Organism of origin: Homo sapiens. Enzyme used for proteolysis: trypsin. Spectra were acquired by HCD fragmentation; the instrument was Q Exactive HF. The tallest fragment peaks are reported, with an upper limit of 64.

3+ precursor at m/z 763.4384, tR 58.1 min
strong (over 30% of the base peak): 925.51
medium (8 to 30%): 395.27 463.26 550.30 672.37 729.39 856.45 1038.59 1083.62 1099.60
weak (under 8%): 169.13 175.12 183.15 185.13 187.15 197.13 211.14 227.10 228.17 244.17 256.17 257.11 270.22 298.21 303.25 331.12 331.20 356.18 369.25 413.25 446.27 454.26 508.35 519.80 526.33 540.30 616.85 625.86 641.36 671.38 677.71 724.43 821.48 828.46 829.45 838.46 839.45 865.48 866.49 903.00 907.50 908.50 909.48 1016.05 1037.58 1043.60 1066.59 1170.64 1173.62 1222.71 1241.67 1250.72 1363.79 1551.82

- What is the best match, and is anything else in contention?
  1. GQKVLDSGAPIK(+56.03)IPVGPETLGR (good, 90%)

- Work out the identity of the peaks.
  m/z 169.13: internal-PV-28
m/z 175.12: y1
m/z 183.15: internal-PI-28
m/z 197.13: internal-PV
m/z 211.14: internal-PI
m/z 227.10: internal-PE
m/z 228.17: internal-KV
m/z 270.22: internal-IK(+56.03)-28
m/z 298.21: internal-IK(+56.03)
m/z 331.12: internal-DSGA
m/z 395.27: internal-PIK(+56.03)
m/z 413.25: b4
m/z 446.27: y4
m/z 463.26: y9(2+)
m/z 508.35: internal-PIK(+56.03)I
m/z 519.80: y10(2+)
m/z 526.33: b5
m/z 616.85: b12-18(2+)
m/z 625.86: b12(2+)
m/z 641.36: b6
m/z 672.37: y6
m/z 729.39: y7
m/z 828.46: y8
m/z 856.45: b9
m/z 907.50: y9-18
m/z 925.51: y9
m/z 1038.59: y10
m/z 1043.60: y20-17(2+)
m/z 1066.59: b11
m/z 1222.71: y11
m/z 1250.72: b12
m/z 1363.79: b13

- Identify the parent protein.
  ATP synthase F(1) complex subunit beta, mitochondrial (ATP5F1B, P06576), residues 122 to 143.